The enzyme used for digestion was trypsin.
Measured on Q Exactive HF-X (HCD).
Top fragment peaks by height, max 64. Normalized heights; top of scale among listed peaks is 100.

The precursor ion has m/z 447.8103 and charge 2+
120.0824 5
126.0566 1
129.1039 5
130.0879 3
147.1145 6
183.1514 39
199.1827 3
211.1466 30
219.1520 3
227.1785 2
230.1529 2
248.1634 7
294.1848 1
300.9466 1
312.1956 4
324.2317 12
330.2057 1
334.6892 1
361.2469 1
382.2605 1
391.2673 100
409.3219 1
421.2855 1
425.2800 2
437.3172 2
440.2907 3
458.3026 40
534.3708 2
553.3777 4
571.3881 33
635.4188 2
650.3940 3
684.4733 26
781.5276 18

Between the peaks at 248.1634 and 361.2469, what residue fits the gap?
The gap amounts to 113.0835; the matching residue is leucine or isoleucine (L/I) at residue mass 113.0841.

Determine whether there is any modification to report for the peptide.
No, none to report.

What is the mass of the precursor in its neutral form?
893.606 Da, i.e. (m/z − 1.00728) × 2.

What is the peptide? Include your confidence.
1. LPILPLTK | near certain, 99%

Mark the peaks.
129.1039,y1-H2O
130.0879,y1-NH3
147.1145,y1
183.1514,a2
199.1827,int IL-CO
211.1466,b2
227.1785,int IL
230.1529,y2-H2O
248.1634,y2
294.1848,int PLT-H2O
312.1956,int PLT
324.2317,b3
361.2469,y3
382.2605,y7-H2O^2
391.2673,y7^2
409.3219,a4
421.2855,int PILP
425.2800,int LPLT
437.3172,b4
440.2907,y4-H2O
458.3026,y4
534.3708,b5
553.3777,y5-H2O
571.3881,y5
635.4188,int PILPLT
684.4733,y6
781.5276,y7

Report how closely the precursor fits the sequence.
Against the calculated m/z of 447.8048, the error is +12.3 ppm.

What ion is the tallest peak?
What appears at m/z 391.2673 is y7^2, namely the last 7 residues (PILPLTK), charge 2+.

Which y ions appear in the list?
y1, y2, y3, y4, y5, y6 and y7.